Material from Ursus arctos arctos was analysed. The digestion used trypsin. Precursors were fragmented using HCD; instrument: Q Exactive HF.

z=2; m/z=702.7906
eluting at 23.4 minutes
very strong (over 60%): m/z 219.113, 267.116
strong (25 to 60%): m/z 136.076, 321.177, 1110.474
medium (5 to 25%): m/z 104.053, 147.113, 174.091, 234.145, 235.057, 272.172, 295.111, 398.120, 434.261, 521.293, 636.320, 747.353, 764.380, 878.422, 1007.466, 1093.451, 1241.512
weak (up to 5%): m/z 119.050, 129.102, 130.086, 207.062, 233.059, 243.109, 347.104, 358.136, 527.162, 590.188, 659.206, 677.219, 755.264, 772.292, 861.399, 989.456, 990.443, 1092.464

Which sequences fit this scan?
  YMCENQDSISSK | 99%

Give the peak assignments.
imm M = 104.053 | y1-H2O = 129.102 | y1-NH3 = 130.086 | imm Y = 136.076 | y1 = 147.113 | internal MC-CO = 207.062 | internal CE = 233.059 | y2 = 234.145 | internal MC = 235.057 | internal NQ = 243.109 | a2 = 267.116 | b2 = 295.111 | y3 = 321.177 | internal CEN = 347.104 | internal NQD = 358.136 | b3 = 398.120 | y4 = 434.261 | y5 = 521.293 | b4 = 527.162 | y6 = 636.320 | y7-NH3 = 747.353 | y7 = 764.380 | y8-NH3 = 861.399 | y8 = 878.422 | y9-H2O = 989.456 | y9-NH3 = 990.443 | y9 = 1007.466 | y10-H2O = 1092.464 | y10-NH3 = 1093.451 | y10 = 1110.474 | y11 = 1241.512

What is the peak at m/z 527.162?
m/z 527.162 is identified as b4, representing the first 4 residues (YMCE), charge 1+.